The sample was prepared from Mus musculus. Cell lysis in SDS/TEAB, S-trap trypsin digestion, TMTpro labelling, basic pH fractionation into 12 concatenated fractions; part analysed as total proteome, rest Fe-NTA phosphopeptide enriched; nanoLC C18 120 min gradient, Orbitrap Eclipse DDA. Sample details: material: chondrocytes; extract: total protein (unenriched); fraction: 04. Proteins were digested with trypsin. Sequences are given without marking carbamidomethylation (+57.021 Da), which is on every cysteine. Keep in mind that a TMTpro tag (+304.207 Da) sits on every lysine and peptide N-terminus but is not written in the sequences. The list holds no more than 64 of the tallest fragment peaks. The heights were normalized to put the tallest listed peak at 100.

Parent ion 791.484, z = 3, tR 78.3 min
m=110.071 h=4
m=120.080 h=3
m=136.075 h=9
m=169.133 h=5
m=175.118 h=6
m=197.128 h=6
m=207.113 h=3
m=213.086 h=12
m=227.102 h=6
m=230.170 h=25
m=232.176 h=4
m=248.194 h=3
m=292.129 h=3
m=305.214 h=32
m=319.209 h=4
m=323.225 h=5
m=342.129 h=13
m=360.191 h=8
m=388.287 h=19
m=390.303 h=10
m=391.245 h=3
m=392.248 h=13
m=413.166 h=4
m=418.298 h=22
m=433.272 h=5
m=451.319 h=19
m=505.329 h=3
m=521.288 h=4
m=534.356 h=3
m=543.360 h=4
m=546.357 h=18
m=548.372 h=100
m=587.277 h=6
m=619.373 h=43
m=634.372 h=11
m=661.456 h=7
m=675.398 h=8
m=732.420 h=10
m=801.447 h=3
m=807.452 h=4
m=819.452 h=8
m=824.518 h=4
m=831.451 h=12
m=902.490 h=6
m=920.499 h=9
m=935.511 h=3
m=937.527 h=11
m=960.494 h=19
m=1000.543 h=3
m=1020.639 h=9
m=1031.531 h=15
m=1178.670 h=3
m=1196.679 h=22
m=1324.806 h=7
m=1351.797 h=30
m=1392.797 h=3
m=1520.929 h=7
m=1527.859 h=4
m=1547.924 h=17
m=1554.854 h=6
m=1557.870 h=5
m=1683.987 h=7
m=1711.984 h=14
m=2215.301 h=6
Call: LQGESTKPVYIPK
Match probability: 0.98
Mods: only the fixed ones
Chemical formula: C91[13C]21H185N19[15N]6O29
Monoisotopic mass: 2371.4297 Da
Explained intensity: 42%
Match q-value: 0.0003
Source protein: E3 ubiquitin/ISG15 ligase TRIM25 (Trim25, Q61510)
Organism: Mus musculus
Assigned peaks:
451.319: y1 +K
548.372: y2 +P
661.456: y3 +I
824.518: y4 +Y
1020.639: y6 +PV
418.298: b1 +L
546.357: b2 +Q
732.420: b4 +GE
819.452: b5 +S
920.499: b6 +T
1711.984: b10
801.447: b5-H2O
902.490: b6-H2O
390.303: a1
1683.987: a10
360.191: int PVY
136.075: imm. Y
305.214: tag ion